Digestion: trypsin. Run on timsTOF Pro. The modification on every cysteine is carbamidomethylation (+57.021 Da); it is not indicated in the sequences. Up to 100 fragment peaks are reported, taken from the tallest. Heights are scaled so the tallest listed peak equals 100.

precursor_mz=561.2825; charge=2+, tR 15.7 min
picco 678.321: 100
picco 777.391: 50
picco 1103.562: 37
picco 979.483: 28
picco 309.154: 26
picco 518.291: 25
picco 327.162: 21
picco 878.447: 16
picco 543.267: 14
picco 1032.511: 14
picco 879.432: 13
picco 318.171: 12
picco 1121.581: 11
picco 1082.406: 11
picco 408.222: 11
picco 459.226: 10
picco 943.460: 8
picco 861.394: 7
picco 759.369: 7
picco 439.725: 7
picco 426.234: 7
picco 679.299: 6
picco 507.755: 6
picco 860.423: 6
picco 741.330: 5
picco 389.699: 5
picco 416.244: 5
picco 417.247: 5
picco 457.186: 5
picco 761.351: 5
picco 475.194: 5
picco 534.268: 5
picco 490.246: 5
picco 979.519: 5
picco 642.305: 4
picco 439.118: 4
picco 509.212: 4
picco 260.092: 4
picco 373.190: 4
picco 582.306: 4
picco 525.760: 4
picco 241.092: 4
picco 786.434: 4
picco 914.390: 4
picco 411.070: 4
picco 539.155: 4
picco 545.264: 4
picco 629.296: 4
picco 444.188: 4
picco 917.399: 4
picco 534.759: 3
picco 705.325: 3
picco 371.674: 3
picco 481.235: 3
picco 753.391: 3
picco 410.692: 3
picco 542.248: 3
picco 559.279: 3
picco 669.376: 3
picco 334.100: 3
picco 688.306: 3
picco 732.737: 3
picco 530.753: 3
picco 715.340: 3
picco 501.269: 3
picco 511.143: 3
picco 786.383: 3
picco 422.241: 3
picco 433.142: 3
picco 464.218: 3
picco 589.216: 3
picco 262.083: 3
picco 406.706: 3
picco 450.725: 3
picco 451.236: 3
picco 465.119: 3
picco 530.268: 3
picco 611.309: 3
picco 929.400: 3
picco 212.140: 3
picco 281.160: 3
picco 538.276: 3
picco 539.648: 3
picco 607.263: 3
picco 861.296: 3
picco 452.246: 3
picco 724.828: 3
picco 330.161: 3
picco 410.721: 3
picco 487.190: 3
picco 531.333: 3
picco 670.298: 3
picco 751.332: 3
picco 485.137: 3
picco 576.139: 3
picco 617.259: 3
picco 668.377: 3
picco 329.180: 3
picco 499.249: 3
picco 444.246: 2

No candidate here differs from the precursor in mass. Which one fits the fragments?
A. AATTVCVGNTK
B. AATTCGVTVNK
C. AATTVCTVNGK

(C)
Series b and y, matched ions: 9 for A, 6 for B and 12 for C.

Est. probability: 99%
Peak identities: {"262.083": "int(CT)", "318.171": "y3", "327.162": "b4-H2O", "417.247": "y4", "426.234": "b5-H2O", "439.725": "y8(2+)", "444.246": "b5", "475.194": "int(CTVN)", "481.235": "y9-H2O(2+)", "490.246": "y9(2+)", "501.269": "y5-NH3", "518.291": "y5", "525.760": "y10(2+)", "678.321": "y6", "705.325": "b7", "759.369": "y7-H2O", "777.391": "y7", "786.383": "b8-H2O", "860.423": "y8-H2O", "878.447": "y8", "979.483": "y9", "1032.511": "y10-H2O"}